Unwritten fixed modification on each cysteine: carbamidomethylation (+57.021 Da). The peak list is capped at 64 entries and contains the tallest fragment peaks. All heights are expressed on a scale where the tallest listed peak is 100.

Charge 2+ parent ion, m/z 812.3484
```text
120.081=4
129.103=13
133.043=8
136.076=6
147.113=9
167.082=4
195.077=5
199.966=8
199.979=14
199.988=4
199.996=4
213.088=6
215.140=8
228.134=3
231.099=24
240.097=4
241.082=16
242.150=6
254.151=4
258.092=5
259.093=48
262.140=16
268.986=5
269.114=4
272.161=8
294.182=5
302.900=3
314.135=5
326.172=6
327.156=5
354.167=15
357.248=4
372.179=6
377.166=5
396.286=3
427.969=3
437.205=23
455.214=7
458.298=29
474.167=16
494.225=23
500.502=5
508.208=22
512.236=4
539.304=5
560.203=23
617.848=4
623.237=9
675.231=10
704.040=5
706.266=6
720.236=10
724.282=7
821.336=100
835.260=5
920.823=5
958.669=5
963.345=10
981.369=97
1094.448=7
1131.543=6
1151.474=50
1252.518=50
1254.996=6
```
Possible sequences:
1) EELTGICPTDMDDK | 99%
Molecular formula: C65H106N16O28S2
Calculated monoisotopic mass: 1622.6804 Da
Mass error: +1.1 ppm
Intensity explained: 71%
Bond coverage: 12 of 13
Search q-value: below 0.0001
Neutral mass: 1622.682 Da
Order taken from the database: none
Annotated peaks: 821.336 = y(7), 981.369 = y(8), 1252.518 = y(11), 1151.474 = y(10), 259.093 = b(2), 231.099 = a(2), 560.203 = int(PTDMD), 508.208 = y(4), 241.082 = b(2)-H2O, 262.140 = y(2), 474.167 = int(CPTD), 354.167 = b(3)-H2O, 129.103 = y(1)-H2O, 675.231 = int(PTDMDD), 623.237 = y(5), 147.113 = y(1), 272.161 = int(LTG), 215.140 = int(LT), 133.043 = immonium C(cam), 724.282 = y(6), 455.214 = b(4)-H2O, 1094.448 = y(9), 372.179 = b(3), 706.266 = y(6)-H2O, 258.092 = int(CP), 377.166 = y(3), 314.135 = int(PTD), 512.236 = b(5)-H2O, 254.151 = int(LTG-H2O)

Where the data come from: Sample conditions: organism: Treponema phagedenis; material: cell pellet. Peptides were produced with trypsin as the protease. The measurements were made on Q Exactive.